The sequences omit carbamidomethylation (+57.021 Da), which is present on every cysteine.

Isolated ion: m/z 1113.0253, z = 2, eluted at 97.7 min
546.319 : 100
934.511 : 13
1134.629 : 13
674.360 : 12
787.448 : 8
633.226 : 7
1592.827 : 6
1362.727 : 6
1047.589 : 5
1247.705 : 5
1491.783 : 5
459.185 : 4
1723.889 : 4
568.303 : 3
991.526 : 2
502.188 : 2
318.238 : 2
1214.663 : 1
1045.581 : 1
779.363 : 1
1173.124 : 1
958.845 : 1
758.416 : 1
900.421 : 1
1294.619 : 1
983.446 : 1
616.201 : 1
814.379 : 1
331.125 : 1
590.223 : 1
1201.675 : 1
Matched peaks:
- y6, 674.360
- y7 +L, 787.448
- y8 +F, 934.511
- y9 +L, 1047.589
- y10 +S, 1134.629
- y11 +L, 1247.705
- y12 +D, 1362.727
- y13 +E, 1491.783
- y14 +T, 1592.827
- y15 +M, 1723.889
- b4, 502.188
- b5 +M, 633.226
- b5-NH3, 616.201
Peptide candidates: {"[+43.0058]-SQDQMTEDLSLFLGNNTIR": 0.99}
Mods: carbamylation on the N-terminus
Molecular formula: C92H149N27O35S
Precursor error: -3.1 ppm
Share of listed intensity explained: 40%
Bond coverage: 10 of 18
Protein match: Zinc finger CCCH domain-containing protein 14 (ZC3H14, Q6PJT7)
Protein positions: 43-61
Observed mass: 2224.036 Da
Stretches of unproven order: S1-Q4, G14-R19

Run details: Derived from Homo sapiens. Sample details: strain: U2OS; treatment: untreated; time: 0 h; extract: His10-SUMO-2 conjugate purification (denaturing). Peptides were produced with trypsin as the protease. MS2 fragmentation method: HCD.